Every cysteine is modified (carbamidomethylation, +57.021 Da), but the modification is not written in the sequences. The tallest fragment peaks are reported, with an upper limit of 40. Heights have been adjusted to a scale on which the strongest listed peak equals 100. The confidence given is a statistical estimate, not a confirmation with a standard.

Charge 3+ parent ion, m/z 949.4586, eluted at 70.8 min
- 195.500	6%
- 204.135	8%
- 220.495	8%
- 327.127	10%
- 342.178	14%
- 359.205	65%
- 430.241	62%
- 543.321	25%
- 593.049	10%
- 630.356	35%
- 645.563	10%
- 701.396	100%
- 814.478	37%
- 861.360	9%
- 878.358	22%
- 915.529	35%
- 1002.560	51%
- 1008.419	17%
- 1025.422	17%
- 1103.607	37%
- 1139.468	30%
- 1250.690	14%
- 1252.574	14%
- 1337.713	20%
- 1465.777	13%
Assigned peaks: {"359.205": "y3 +PSR", "430.241": "y4 +A", "543.321": "y5 +L", "630.356": "y6 +S", "701.396": "y7 +A", "814.478": "y8 +I", "915.529": "y9 +T", "1002.560": "y10 +S", "1103.607": "y11 +T", "1250.690": "y12 +F", "1337.713": "y13 +S", "1465.777": "y14 +Q", "878.358": "b8", "1025.422": "b9 +F", "1139.468": "b10 +N", "342.178": "y3-17"}
Call: INETM[Oxidation]DSAFNLEQSFTSTIASLAPSR
Chance of being right: 99%
PTMs: oxidation on M5
Molecular formula: C121H192N32O45S
Bond coverage: 15 of 25
Source protein: MICOS complex subunit (FUG_LOCUS477319, A0A2H3FHW5)
Protein positions: 108-133
Order not fixed by the main ion series: I1-A8, L11-E12, P24-R26

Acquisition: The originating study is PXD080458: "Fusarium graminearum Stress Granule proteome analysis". Organism of origin: Fusarium graminearum. The sample: extract: stress granule-enriched fraction. Proteins were cut into peptides with trypsin. The mass spectrometer used for acquisition was Q Exactive.